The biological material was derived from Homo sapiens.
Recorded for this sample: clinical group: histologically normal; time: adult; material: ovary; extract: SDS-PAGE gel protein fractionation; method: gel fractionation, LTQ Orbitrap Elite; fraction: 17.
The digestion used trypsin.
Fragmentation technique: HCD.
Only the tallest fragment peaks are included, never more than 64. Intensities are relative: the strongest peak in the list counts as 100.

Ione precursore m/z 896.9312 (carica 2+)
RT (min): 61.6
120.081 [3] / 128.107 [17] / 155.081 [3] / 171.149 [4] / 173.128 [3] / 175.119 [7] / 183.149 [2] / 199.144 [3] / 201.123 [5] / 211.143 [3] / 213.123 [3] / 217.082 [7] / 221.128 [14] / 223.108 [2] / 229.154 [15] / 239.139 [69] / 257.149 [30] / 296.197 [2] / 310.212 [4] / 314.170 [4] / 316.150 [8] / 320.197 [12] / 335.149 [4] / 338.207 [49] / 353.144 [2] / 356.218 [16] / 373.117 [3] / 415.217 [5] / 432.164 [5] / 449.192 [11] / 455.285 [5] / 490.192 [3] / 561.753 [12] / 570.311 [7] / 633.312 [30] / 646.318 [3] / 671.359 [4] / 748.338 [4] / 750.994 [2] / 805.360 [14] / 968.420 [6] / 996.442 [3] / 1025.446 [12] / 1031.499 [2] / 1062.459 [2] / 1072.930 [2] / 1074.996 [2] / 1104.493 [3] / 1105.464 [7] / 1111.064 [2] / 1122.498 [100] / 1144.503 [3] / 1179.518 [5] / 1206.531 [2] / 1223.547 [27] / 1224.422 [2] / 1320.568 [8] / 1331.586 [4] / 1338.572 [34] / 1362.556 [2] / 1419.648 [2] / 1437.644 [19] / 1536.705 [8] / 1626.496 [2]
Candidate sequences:
  [Acetyl]-LTVVDTPGYGDAINC[Carbamidomethyl]R (confidence 99%)
Modified residues: acetylation on the N-terminus and carbamidomethylation on C15 | Molecular formula: C76H121N21O27S | Explained intensity: 87% | Bonds covered: 13 of 15 | Source protein: Septin-2 (SEPTIN2, Q15019) | Location: 97-112 | Taxon: Homo sapiens
Peak annotations: [(1122.50, "y10"), (239.14, "b2-H2O"), (338.21, "b3-H2O"), (1338.57, "y12"), (633.31, "y5"), (257.15, "b2"), (1223.55, "y11"), (1437.64, "y13"), (128.11, "a1"), (356.22, "b3"), (229.15, "a2"), (805.36, "y7"), (1025.45, "y9"), (561.75, "y10++"), (449.19, "y3"), (316.15, "int VDT"), (1320.57, "y12-H2O"), (1536.71, "y14"), (175.12, "y1"), (1105.46, "y10-NH3"), (570.31, "b5"), (217.08, "int DT"), (968.42, "y8"), (201.12, "int TV"), (455.29, "b4"), (432.16, "y3-NH3"), (415.22, "int TVVD"), (671.36, "b6"), (171.15, "int VV-CO"), (314.17, "int VVD"), (748.34, "y6"), (335.15, "y2"), (173.13, "int TV-CO"), (490.19, "int PGYGD"), (155.08, "int PG"), (1104.49, "y10-H2O"), (199.14, "int VV")]